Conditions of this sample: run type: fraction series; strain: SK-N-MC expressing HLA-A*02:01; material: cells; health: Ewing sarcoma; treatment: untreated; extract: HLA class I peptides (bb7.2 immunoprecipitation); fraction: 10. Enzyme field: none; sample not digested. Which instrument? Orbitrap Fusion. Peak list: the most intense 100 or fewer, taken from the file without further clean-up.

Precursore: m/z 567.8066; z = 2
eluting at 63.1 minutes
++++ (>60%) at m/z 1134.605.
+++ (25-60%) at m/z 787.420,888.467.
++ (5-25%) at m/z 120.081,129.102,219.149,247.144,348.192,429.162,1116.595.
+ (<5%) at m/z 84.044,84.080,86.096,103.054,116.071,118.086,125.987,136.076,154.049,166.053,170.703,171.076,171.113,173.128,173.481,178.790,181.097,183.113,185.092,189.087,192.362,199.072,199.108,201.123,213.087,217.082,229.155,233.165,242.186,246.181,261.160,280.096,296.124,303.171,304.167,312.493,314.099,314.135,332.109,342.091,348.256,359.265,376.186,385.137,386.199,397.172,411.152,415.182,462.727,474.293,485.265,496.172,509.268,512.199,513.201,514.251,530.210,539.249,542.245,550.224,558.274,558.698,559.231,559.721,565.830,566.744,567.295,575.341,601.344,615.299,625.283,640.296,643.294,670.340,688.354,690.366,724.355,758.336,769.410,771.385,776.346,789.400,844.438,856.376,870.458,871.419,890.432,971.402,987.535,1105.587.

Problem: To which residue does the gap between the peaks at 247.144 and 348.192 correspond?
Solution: The step is 101.048; threonine (T) has residue mass 101.048 and matches it.

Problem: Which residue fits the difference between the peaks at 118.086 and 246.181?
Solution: It works out to 128.095, which fits lysine (K) (residue mass 128.095).

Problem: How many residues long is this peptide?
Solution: 10 residues.

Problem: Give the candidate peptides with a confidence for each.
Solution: FVTPDTDIKV (high)

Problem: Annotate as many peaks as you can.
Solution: 84.08 -> K-NH3 immonium, 86.10 -> L/I immonium, 118.09 -> y(1), 120.08 -> F immonium, 171.11 -> int TP-CO, 173.13 -> int VT-CO, 181.10 -> int TP-H2O, 183.11 -> int VT-H2O, 185.09 -> int PD-CO, 189.09 -> int DT-CO, 199.07 -> int DT-H2O, 199.11 -> int TP, 201.12 -> int VT, 213.09 -> int PD, 217.08 -> int DT, 219.15 -> a(2), 229.16 -> y(2)-NH3, 242.19 -> int IK, 246.18 -> y(2), 247.14 -> b(2), 296.12 -> int TPD-H2O, 314.10 -> int DTD-H2O, 314.14 -> int TPD, 332.11 -> int DTD, 348.19 -> b(3), 359.27 -> y(3), 415.18 -> int TPDT, 429.16 -> int PDTD, 474.29 -> y(4), 485.27 -> y(9)-H2O²⁺, 509.27 -> b(9)²⁺, 542.25 -> int PDTDI, 575.34 -> y(5), 670.34 -> int PDTDIK, 690.37 -> y(6), 758.34 -> b(7)-H2O, 769.41 -> y(7)-H2O, 776.35 -> b(7), 787.42 -> y(7), 870.46 -> y(8)-H2O, 871.42 -> b(8)-H2O, 888.47 -> y(8), 987.54 -> y(9), 1134.61 -> precursor

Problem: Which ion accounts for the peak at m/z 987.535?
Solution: m/z 987.535: y(9), the last 9 residues (VTPDTDIKV), charge 1+.

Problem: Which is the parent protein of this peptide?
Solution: Nck-associated protein 1-like (NCKAP1L, P55160), residues 946 to 955.

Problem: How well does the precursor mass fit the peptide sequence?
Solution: Theoretical m/z = 567.8057, thus error = +1.6 ppm.